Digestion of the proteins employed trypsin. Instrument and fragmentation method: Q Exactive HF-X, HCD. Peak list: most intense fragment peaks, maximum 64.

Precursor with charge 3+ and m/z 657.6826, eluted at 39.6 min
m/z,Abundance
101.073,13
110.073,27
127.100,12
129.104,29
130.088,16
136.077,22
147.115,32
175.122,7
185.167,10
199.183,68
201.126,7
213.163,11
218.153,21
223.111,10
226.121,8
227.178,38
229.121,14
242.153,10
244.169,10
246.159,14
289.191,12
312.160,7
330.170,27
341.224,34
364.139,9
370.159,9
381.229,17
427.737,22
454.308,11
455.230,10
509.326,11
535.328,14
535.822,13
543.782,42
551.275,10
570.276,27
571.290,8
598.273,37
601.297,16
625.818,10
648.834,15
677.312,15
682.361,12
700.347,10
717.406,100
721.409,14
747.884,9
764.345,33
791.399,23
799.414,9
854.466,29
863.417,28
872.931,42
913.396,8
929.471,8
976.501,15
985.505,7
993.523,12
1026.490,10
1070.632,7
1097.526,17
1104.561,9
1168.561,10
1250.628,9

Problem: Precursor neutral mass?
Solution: A neutral mass of 1970.026 Da follows from (m/z − 1.00728) × 3.

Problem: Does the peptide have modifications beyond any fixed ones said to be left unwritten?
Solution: No modifications to list.

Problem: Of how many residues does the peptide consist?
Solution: Peptide length = 17 residues.

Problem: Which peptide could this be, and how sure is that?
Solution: ILYSMIEQGNTPDKPHK - confident

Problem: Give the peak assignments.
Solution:
a2	199.183
y15^2+	872.931
b2	227.178
y1	147.115
y1-18	129.104
imm H	110.073
y14^2+	791.399
imm Y	136.077
y3	381.229
y1-17	130.088
y9-17	976.501
b6	721.409
imm Q	101.073
y12^2+	682.361
y9	993.523
y4	509.326
y11^2+	625.818
y13^2+	747.884
y10-17	1104.561
b11	1250.628
y16^2+	929.471
Likely interfering peptide: LDTMHPSMLAAK, 2+, precursor 657.84. Ions: y2 218.153, b2 229.121, y3 289.191, b3 330.170, b5 598.273, y7 717.406, y8 854.466, y9 985.505, b9 1026.490, b10 1097.526, b11 1168.561